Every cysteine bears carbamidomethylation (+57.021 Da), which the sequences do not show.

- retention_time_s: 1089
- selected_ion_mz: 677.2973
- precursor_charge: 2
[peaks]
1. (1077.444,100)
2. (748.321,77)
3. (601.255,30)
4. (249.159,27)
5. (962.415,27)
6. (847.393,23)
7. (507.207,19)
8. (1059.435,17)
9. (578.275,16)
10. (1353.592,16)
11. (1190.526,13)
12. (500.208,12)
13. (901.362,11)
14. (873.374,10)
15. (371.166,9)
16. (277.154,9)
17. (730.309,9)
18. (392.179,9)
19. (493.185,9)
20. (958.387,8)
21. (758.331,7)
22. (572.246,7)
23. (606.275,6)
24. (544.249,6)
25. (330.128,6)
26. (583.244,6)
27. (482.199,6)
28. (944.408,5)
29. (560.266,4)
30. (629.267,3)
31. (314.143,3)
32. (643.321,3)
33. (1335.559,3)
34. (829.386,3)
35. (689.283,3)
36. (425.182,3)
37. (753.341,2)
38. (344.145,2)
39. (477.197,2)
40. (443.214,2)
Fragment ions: y3 = 314.143, y4 = 371.166, y5 = 500.208, y6 = 601.255, y7 = 748.321, y8 = 847.393, y9 = 962.415, y10 = 1077.444, y11 = 1190.526, b2 = 277.154, b3 = 392.179, b4 = 507.207, b5 = 606.275, b6 = 753.341, y5-H2O = 482.199, y6-H2O = 583.244, y7-H2O = 730.309, y8-H2O = 829.386, y9-H2O = 944.408, y10-H2O = 1059.435, a2 = 249.159, prec = 1353.592, internal DDV = 330.128, internal IDD = 344.145, internal IDDV = 443.214, internal DDVF = 477.197
Possible sequences:
1) YIDDVFTEGHGT (0.99)
Mods: none
Elemental formula: C60H84N14O22
Calculated mass: 1352.5885 Da
Error: -6.2 ppm
Bonds covered: 9 of 11
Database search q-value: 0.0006
Measured neutral mass: 1352.580 Da
Termini: one end was not made by the enzyme

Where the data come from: The protease here was trypsin. The data come from timsTOF Pro.